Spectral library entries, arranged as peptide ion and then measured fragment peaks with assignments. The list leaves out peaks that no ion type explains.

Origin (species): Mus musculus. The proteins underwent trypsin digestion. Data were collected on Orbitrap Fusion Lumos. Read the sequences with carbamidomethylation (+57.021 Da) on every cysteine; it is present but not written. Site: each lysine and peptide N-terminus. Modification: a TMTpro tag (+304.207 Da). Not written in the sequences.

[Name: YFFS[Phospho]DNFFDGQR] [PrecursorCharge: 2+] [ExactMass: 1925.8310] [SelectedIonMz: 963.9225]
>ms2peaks
(120.080 42) [imm F] (136.075 14) [imm Y] (158.092 6) [y1-NH3] (175.119 32) [y1] (305.214 25) [intact tag] (360.198 100) [y3]
(440.284 13) [a1] (468.277 20) [b1] (475.227 8) [y4] (615.345 11) [b2] (769.362 8) [y6] (866.378 7) [y7-NH3]
(883.404 41) [y7] (914.934 14) [p-H3PO4^2+] (1060.506 7) [b6-H3PO4]
ID confidence: high, 99%

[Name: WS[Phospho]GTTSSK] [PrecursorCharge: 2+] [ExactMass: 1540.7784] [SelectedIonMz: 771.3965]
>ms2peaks
(305.214 40) [intact tag] (451.320 34) [y1] (463.299 6) [a1] (491.293 18) [b1] (538.351 13) [y2] (560.315 17) [b2-H3PO4]
(625.383 14) [y3] (718.381 5) [b4-H3PO4] (722.407 100) [p-H3PO4^2+] (726.432 12) [y4] (762.391 8) [p-H2O^2+] (827.477 5) [y5]
(884.501 13) [y6] (953.521 14) [y7-H3PO4] (993.492 6) [b7-H3PO4]
ID confidence: high, 99%